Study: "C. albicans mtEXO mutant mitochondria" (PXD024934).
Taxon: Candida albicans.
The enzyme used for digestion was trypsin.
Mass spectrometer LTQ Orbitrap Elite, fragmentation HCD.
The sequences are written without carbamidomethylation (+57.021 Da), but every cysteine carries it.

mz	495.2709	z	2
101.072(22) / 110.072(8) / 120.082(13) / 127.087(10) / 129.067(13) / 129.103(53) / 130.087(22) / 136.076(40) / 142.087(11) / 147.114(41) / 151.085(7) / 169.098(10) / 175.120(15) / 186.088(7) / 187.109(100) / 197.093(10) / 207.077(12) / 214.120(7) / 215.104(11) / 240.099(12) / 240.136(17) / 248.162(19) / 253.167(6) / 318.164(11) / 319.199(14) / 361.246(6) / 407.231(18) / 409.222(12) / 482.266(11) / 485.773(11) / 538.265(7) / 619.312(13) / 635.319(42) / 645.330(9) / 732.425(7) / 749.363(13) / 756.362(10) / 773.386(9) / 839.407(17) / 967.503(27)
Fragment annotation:
147.114: y1 +K
407.231: y3 +PY
619.312: y5 +PD
129.103: y1-H2O
130.087: y1-NH3
240.136: b2-H2O
136.076: immonium Y
Leading candidate: EKIPDPYK, 90%
Elemental formula: C46H72N10O14
Monoisotopic mass: 988.5229 Da
Error: +4.3 ppm
Bonds covered: 3 of 7
Species: Candida albicans